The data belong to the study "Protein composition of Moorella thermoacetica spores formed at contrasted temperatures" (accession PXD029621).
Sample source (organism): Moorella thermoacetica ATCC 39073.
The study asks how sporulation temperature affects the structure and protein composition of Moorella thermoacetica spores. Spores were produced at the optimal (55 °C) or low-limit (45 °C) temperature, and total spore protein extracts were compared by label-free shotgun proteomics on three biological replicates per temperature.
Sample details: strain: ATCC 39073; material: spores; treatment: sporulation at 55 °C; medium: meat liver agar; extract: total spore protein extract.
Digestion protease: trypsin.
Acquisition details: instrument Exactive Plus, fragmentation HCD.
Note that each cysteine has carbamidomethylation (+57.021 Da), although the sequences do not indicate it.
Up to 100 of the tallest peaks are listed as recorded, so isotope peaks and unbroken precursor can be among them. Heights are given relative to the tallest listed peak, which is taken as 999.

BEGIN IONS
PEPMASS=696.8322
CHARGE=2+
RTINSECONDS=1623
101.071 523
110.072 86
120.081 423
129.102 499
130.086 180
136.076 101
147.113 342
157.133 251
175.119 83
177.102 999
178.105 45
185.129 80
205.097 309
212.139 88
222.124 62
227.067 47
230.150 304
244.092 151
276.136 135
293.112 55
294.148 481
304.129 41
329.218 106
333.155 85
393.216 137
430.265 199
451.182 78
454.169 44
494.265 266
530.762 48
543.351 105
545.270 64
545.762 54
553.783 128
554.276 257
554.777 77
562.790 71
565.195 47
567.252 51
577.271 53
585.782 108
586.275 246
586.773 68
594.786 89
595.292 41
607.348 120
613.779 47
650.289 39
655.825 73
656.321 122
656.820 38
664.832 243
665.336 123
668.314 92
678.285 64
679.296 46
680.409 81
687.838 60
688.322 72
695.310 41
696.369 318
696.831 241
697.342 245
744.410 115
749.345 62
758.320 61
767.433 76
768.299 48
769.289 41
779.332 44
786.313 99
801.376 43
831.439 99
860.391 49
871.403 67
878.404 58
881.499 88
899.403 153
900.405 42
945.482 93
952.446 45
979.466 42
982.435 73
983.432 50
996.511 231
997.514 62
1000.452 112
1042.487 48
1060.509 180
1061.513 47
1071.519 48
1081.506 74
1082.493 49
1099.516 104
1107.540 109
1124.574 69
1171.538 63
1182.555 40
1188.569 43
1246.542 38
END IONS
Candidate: GFQDNSHLTVM[Oxidation]K
Probability correct: 0.99
Modifications: oxidation on M11 | Chemical formula: C59H93N17O20S | Theoretical neutral mass: 1391.6503 Da | Mass error: -0.4 ppm | Explained intensity: 72% | Bond coverage: 10 of 11 | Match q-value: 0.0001 | Order not fixed by the main ion series: G1-F2
Labelled peaks:
101.071,imm. Q
110.072,imm. H
120.081,imm. F
129.102,y_1-H2O
130.086,y_1-NH3
147.113,y_1
177.102,a_2
178.105,a_2 M+1
205.097,b_2
230.150,y_2-CH4SO
244.092,QD internal
276.136,y_2-H2O
294.148,y_2
329.218,y_3-CH4SO
333.155,b_3
393.216,y_3
430.265,y_4-CH4SO
454.169,DNSH internal
494.265,y_4
530.762,y_9^2
543.351,y_5-CH4SO
562.790,y_10-CH4SO^2
585.782,y_10-H2O^2
586.275,y_10-NH3^2
586.773,y_10-NH3^2 M+1
594.786,y_10^2
595.292,y_10^2 M+1
607.348,y_5
664.832,prec-CH4SO^2
665.336,prec-CH4SO^2 M+1
680.409,y_6-CH4SO
688.322,prec-NH3^2
696.831,prec^2
744.410,y_6
758.320,a_7
768.299,b_7-H2O
769.289,b_7-NH3
786.313,b_7
831.439,y_7
871.403,a_8
899.403,b_8
900.405,b_8 M+1
945.482,y_8
982.435,b_9-H2O
983.432,b_9-H2O M+1
996.511,y_9-CH4SO
997.514,y_9-CH4SO M+1
1000.452,b_9
1060.509,y_9
1061.513,y_9 M+1
1071.519,a_10
1081.506,b_10-H2O
1082.493,b_10-NH3
1099.516,b_10
1124.574,y_10-CH4SO
1171.538,y_10-NH3
1182.555,b_11-CH4SO
1188.569,y_10
1246.542,b_11